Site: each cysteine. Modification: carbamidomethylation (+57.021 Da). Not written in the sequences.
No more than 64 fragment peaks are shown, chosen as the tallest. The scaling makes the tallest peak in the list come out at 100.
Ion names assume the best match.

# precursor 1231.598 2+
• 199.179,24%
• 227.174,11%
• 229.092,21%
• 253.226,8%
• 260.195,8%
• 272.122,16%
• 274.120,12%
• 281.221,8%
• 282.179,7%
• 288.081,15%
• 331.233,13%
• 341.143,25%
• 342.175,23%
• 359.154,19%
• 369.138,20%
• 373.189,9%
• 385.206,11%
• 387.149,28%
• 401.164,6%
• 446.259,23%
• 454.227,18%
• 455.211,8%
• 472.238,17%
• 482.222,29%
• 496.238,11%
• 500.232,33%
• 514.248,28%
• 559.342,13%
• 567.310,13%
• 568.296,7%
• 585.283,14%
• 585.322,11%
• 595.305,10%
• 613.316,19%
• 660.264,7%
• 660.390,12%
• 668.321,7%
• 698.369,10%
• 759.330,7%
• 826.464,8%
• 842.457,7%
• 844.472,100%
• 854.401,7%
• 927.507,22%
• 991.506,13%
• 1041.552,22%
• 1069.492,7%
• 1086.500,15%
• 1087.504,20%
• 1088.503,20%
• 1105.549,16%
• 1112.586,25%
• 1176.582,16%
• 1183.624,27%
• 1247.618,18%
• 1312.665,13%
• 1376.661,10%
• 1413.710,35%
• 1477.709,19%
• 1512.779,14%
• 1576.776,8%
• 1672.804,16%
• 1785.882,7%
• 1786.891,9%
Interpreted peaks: 260.195 -> y2 +IK; 331.233 -> y3 +A; 446.259 -> y4 +D; 559.342 -> y5 +L; 660.390 -> y6 +T; 844.472 -> y8 +PS; 991.506 -> y9 +M(ox); 1105.549 -> y10 +N; 1176.582 -> y11 +A; 1247.618 -> y12 +A; 1376.661 -> y13 +E; 1477.709 -> y14 +T; 1576.776 -> y15 +V; 227.174 -> b2 +LI; 514.248 -> b5 +DN(deam)G; 613.316 -> b6 +V; 826.464 -> y8-H2O; 927.507 -> y9-CH4SO; 1041.552 -> y10-CH4SO; 1112.586 -> y11-CH4SO; 1183.624 -> y12-CH4SO; 1312.665 -> y13-CH4SO; 1413.710 -> y14-CH4SO; 1512.779 -> y15-CH4SO; 1672.804 -> y16-CH4SO; 1785.882 -> y17-CH4SO; 496.238 -> b5-H2O; 595.305 -> b6-H2O; 199.179 -> a2; 585.322 -> a6; 272.122 -> N(deam)GV internal; 288.081 -> DN(deam)G internal; 373.189 -> VLC internal; 385.206 -> N(deam)GVL internal; 387.149 -> DN(deam)GV internal; 401.164 -> IDN(deam)G internal; 585.283 -> PSTLDA internal; 1786.891 -> y17-CH4SO M+1
Candidates:
1. LIDN(deam)GVLCVTEAANM(ox)PSTLDAIK (95%)
Bond coverage: 16 of 22
Protein: Glutamate dehydrogenase (Fjoh_0708, A5FM33)
Species: Flavobacterium johnsoniae
Observed mass: 2461.181 Da
Stretches of unproven order: D3-G5, L7-C8, P16-S17, I22-K23

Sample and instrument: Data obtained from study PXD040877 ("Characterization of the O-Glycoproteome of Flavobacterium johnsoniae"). The biological source of the sample is Flavobacterium johnsoniae UW101. Recorded for this sample: strain: UW101; material: soluble fraction; extract: SDS-PAGE gel bands, trypsin digest. The protease here was trypsin. Instrument of acquisition: Orbitrap Fusion Lumos.